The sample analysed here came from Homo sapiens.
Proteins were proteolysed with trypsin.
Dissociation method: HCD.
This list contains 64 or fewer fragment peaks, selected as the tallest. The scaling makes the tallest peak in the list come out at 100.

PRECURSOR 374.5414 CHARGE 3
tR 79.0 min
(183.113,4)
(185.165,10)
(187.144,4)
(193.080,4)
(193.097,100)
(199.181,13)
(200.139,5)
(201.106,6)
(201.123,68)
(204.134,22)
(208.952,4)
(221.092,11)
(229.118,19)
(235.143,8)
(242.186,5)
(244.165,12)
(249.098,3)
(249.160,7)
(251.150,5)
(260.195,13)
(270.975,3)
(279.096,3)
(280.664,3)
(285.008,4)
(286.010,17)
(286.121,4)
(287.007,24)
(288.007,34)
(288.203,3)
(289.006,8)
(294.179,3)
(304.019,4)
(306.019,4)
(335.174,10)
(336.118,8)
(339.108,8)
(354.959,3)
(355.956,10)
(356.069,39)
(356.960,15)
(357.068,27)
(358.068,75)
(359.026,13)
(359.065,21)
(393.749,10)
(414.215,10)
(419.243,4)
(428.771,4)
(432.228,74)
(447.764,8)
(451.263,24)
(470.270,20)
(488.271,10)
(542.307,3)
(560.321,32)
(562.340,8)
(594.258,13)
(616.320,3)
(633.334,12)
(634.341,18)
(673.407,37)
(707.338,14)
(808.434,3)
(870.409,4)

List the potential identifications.
1. GYN(deam)LLKPMGK (prob. 0.99)

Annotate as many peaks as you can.
a2 at 193.097, y2 at 204.134, b2 at 221.092, y5++ at 280.664, int. PMG at 286.121, y3 at 335.174, b3 at 336.118, y7++ at 393.749, y4-H2O at 414.215, y4 at 432.228, y8++ at 451.263, y5 at 560.321, y6 at 673.407

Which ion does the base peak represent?
The peak at m/z 193.097 is the ion a2, which here means the first 2 residues (GY), charge 1+, minus CO.

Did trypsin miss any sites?
No missed cleavages.

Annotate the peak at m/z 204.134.
m/z 204.134 represents y2, namely the last 2 residues (GK), charge 1+.